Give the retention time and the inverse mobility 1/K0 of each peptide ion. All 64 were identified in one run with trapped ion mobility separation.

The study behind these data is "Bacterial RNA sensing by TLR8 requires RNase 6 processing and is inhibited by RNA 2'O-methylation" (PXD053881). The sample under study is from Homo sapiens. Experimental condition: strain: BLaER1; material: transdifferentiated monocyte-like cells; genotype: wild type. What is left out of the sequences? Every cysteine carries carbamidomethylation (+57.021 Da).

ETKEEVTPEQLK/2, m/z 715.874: 15.8 min, 1/K0 0.980
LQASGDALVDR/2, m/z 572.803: 25.2 min, 1/K0 0.897
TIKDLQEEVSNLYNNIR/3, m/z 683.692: 83.3 min, 1/K0 0.918
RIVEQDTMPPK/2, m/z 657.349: 15.3 min, 1/K0 0.951
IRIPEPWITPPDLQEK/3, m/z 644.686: 76.1 min, 1/K0 0.840
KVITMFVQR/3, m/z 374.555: 32.5 min, 1/K0 0.705
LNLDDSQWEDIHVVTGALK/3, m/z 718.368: 79.0 min, 1/K0 0.931
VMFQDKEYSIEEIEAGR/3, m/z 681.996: 64.6 min, 1/K0 0.902
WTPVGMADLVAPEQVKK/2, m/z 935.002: 70.8 min, 1/K0 1.193
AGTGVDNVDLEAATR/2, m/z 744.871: 40.8 min, 1/K0 0.999
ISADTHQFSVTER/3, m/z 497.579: 28.8 min, 1/K0 0.801
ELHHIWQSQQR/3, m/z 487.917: 12.5 min, 1/K0 0.771
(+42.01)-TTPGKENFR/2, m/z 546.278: 14.5 min, 1/K0 0.903
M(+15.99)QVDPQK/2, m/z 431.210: 2.8 min, 1/K0 0.754
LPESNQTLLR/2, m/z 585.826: 33.7 min, 1/K0 0.888
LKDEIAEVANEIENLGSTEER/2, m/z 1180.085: 84.5 min, 1/K0 1.254
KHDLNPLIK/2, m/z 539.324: 14.5 min, 1/K0 0.902
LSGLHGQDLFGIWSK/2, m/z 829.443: 74.6 min, 1/K0 1.064
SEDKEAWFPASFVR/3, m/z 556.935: 68.9 min, 1/K0 0.761
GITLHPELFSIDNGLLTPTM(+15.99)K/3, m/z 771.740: 83.5 min, 1/K0 0.923
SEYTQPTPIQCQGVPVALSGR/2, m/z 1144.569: 62.7 min, 1/K0 1.237
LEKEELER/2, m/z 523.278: 8.2 min, 1/K0 0.877
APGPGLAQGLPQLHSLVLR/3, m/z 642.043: 75.4 min, 1/K0 0.914
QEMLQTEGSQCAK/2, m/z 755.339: 14.9 min, 1/K0 0.997
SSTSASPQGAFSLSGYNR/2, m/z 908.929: 49.5 min, 1/K0 1.070
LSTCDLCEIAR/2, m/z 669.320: 50.5 min, 1/K0 0.951
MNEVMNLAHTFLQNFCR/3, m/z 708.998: 90.4 min, 1/K0 0.862
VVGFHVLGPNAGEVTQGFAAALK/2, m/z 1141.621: 80.3 min, 1/K0 1.272
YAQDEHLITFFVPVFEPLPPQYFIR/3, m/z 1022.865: 94.7 min, 1/K0 1.050
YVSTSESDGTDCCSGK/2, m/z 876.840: 8.5 min, 1/K0 1.034
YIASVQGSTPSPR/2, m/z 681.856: 25.0 min, 1/K0 0.956
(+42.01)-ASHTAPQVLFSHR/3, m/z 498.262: 26.7 min, 1/K0 0.815
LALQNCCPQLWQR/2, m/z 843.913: 61.3 min, 1/K0 1.059
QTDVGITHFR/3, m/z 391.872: 23.9 min, 1/K0 0.740
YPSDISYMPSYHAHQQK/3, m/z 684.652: 34.9 min, 1/K0 0.924
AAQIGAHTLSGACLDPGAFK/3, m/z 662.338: 57.6 min, 1/K0 0.941
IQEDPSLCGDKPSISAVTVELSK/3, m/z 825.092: 66.8 min, 1/K0 0.955
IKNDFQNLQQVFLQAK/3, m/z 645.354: 73.8 min, 1/K0 0.845
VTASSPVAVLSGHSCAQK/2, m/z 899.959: 34.7 min, 1/K0 1.245
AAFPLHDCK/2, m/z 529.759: 16.2 min, 1/K0 0.879
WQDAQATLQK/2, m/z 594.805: 23.0 min, 1/K0 0.896
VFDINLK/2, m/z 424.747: 53.1 min, 1/K0 0.781
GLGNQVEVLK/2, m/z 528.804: 37.0 min, 1/K0 0.864
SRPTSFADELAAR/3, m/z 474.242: 36.2 min, 1/K0 0.781
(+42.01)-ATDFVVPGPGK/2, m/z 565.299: 48.8 min, 1/K0 0.863
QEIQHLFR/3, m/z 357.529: 27.4 min, 1/K0 0.714
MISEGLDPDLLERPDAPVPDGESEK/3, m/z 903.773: 71.1 min, 1/K0 0.978
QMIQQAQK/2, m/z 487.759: 25.2 min, 1/K0 0.834
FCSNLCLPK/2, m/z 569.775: 45.5 min, 1/K0 0.897
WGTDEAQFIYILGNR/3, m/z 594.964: 85.3 min, 1/K0 0.861
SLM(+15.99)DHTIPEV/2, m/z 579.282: 45.0 min, 1/K0 0.900
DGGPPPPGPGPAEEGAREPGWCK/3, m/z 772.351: 35.4 min, 1/K0 0.900
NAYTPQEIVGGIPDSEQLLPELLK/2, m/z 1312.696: 90.3 min, 1/K0 1.393
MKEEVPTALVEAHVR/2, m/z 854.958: 42.8 min, 1/K0 1.086
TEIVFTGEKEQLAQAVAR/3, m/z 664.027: 57.1 min, 1/K0 0.946
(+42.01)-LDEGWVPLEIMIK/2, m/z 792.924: 94.1 min, 1/K0 1.040
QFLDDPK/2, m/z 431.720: 21.2 min, 1/K0 0.804
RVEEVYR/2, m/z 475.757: 7.2 min, 1/K0 0.839
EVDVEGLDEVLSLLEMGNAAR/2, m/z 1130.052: 95.3 min, 1/K0 1.394
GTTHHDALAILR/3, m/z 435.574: 22.9 min, 1/K0 0.792
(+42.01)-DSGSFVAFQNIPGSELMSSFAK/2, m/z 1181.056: 92.7 min, 1/K0 1.298
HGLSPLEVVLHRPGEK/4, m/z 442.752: 47.8 min, 1/K0 0.731
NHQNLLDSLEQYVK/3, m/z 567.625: 77.2 min, 1/K0 0.849
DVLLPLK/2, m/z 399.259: 56.9 min, 1/K0 0.760